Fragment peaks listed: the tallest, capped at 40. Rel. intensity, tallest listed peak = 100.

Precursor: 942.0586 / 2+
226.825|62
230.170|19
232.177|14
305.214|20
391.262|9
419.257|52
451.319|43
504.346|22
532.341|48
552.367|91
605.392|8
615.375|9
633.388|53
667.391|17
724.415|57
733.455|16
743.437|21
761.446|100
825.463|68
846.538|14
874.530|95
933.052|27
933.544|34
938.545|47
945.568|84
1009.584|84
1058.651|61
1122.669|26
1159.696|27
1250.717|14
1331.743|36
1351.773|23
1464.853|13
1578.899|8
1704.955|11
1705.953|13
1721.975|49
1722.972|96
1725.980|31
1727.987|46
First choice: [TMTpro]-NLTQIALTGDTK[TMTpro] (99%)
Precursor mass error: +0.3 ppm
Matched intensity: 78%
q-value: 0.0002
Measured neutral mass: 1882.103 Da
Stretches of unproven order: none
Annotation: 305.21 = tag ion; 391.26 = a1; 419.26 = b1; 451.32 = y1; 504.35 = a2; 532.34 = b2; 552.37 = y2; 605.39 = a3; 615.38 = b3-18; 633.39 = b3; 667.39 = y3; 724.42 = y4; 733.46 = a4; 743.44 = b4-18; 761.45 = b4; 825.46 = y5; 846.54 = a5; 874.53 = b5; 933.05 = precursor-18^2+; 933.54 = precursor-17^2+; 938.55 = y6; 945.57 = b6; 1009.58 = y7; 1058.65 = b7; 1122.67 = y8; 1159.70 = b8; 1250.72 = y9; 1331.74 = b10; 1351.77 = y10; 1464.85 = y11

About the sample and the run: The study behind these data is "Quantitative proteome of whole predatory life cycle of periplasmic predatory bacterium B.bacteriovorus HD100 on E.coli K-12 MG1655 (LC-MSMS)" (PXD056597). Taxonomy: Bdellovibrio bacteriovorus HD100. Experimental condition: strain: HD100 and K-12 MG1655; material: cell pellet; genotype: wild type; medium: Ca/HEPES buffer. Proteins were digested with trypsin. The spectra were recorded on Orbitrap Fusion Lumos.